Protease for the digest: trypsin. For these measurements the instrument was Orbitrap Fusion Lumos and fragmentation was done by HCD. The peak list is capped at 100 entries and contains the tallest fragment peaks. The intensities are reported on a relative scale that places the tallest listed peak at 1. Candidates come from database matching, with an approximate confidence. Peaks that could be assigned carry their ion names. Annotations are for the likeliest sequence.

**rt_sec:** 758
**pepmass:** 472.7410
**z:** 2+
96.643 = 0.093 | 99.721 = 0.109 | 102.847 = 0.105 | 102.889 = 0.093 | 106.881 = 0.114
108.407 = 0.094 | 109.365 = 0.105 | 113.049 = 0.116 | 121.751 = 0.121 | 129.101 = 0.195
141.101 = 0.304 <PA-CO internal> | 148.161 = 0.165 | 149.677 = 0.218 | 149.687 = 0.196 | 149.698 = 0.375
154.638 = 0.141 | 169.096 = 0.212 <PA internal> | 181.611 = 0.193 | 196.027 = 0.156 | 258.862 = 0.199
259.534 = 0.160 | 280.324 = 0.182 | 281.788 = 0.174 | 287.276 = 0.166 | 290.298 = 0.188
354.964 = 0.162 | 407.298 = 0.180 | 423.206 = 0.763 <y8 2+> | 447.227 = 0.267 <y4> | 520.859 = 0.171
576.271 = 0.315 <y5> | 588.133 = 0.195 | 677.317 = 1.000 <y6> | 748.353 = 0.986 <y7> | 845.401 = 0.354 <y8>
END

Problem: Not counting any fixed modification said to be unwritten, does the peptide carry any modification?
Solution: No, nothing to report.

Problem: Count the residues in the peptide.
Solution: A total of 9 residues.

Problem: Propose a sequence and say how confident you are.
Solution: VPATESQGR
Chance of being right: 0.99

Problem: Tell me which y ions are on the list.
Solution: y4, y5, y6, y7 and y8.

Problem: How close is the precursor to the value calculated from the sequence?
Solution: Calculated m/z 472.7434 implies an error of -5.1 ppm.

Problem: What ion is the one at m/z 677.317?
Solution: m/z 677.317 = y6; the last 6 residues (TESQGR), charge 1+.